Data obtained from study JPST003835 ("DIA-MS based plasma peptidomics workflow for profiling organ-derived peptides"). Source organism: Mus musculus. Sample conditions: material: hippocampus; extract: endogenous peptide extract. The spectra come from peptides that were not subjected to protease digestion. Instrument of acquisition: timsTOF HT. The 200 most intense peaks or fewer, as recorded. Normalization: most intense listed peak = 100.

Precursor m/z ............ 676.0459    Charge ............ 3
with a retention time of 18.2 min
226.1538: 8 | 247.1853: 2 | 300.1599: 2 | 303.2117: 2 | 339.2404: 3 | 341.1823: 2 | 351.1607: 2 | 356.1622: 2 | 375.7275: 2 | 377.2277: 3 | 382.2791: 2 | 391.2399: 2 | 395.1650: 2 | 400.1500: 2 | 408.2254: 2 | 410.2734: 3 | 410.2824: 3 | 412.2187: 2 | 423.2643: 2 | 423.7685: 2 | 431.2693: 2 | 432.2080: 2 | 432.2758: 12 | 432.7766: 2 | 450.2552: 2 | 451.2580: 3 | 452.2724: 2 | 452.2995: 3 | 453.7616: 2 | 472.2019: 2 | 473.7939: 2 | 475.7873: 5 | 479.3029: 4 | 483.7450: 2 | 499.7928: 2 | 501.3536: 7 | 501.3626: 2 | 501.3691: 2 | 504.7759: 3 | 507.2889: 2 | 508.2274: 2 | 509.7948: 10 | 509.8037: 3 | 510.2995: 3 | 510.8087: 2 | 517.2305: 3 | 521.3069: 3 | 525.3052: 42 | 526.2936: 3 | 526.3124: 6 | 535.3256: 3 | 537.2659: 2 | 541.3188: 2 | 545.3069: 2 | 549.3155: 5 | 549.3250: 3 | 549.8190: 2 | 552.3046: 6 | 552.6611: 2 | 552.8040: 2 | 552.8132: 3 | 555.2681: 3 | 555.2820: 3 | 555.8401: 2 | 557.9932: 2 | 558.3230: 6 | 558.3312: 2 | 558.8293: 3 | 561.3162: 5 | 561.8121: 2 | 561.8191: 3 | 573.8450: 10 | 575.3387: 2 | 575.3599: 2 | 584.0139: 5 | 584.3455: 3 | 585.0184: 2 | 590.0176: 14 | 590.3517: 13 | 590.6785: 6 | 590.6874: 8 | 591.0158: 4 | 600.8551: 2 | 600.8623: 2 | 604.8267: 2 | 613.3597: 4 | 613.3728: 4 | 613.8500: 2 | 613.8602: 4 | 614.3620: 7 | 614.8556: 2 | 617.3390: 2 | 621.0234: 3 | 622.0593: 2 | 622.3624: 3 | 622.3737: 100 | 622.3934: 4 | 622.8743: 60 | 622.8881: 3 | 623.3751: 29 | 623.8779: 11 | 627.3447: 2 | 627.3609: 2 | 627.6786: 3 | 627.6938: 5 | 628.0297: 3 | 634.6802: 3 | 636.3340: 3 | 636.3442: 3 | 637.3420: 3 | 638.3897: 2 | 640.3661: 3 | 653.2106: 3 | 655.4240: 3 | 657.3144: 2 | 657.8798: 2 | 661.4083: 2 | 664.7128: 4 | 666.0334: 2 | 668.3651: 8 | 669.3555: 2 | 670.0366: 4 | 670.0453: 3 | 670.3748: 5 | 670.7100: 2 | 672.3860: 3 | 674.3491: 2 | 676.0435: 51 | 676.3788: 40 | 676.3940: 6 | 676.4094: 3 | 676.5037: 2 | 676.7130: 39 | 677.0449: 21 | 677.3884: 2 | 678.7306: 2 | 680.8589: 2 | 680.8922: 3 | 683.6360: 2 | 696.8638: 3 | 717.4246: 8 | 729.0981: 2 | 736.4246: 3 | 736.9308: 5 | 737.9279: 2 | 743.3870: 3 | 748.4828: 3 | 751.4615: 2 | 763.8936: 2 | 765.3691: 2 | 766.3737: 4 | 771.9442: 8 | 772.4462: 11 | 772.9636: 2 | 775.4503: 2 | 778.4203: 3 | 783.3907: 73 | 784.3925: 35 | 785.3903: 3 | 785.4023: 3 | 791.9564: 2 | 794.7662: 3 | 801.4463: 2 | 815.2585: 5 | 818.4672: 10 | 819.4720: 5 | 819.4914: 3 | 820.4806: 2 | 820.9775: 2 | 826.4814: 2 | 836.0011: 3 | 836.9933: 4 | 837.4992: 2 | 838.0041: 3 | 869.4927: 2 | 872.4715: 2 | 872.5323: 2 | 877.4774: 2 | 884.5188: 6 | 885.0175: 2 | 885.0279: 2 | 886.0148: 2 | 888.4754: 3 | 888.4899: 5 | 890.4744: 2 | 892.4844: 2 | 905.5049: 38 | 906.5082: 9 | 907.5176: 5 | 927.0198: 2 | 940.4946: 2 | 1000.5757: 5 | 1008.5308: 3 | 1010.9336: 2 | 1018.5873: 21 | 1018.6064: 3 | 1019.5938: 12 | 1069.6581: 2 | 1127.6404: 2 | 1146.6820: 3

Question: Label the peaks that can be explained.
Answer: PK internal at 226.1538, PKL internal at 339.2404, DPK internal at 341.1823, PKAI internal at 410.2734, b8-NH3 2+ at 432.2080, y4 at 501.3536, b9 2+ at 504.7759, y9 2+ at 509.7948, y9 2+ isotope at 510.2995, PKAID internal at 525.3052, PKAID internal isotope at 526.3124, b5-H2O at 537.2659, b10-H2O 2+ at 552.3046, b10-H2O 2+ isotope at 552.8040, b5 at 555.2820, b10 2+ at 561.3162, b10 2+ isotope at 561.8191, y10 2+ at 573.8450, y16 3+ at 590.0176, y16 3+ isotope at 590.3517, y16 3+ 2nd isotope at 590.6874, b11 2+ at 604.8267, y11-H2O 2+ at 613.3728, y11-NH3 2+ at 613.8602, y11 2+ at 622.3737, y11 2+ isotope at 622.8743, y11 2+ 2nd isotope at 623.3751, y11 2+ 3rd isotope at 623.8779, a6 at 640.3661, b6 at 668.3651, precursor-H2O 3+ at 670.0366, precursor-H2O 3+ isotope at 670.3748, precursor-H2O 3+ 2nd isotope at 670.7100, precursor 3+ at 676.0435, precursor 3+ isotope at 676.3788, b13-H2O 2+ at 696.8638, y6 at 717.4246, y13 2+ at 736.4246, y13 2+ isotope at 736.9308, b7-H2O at 765.3691, b7-NH3 at 766.3737, y14 2+ at 771.9442, y14 2+ isotope at 772.4462, b7 at 783.3907, b7 isotope at 784.3925, b7 2nd isotope at 785.3903, b7 2nd isotope at 785.4023, y7-NH3 at 801.4463, y7 at 818.4672, y7 isotope at 819.4720, y7 2nd isotope at 820.4806, y15 2+ at 836.0011, y16 2+ at 884.5188, y16 2+ isotope at 885.0175, y16 2+ isotope at 885.0279, y8-NH3 at 888.4754, y8 at 905.5049, y8 isotope at 906.5082, y8 2nd isotope at 907.5176, b17 2+ at 940.4946, y9-H2O at 1000.5757, b9 at 1008.5308, y9 at 1018.5873, y9 isotope at 1019.5938, y10 at 1146.6820

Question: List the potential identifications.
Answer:
- [Acetyl]-SEPKAIDPKLSTTDRVVK - 99%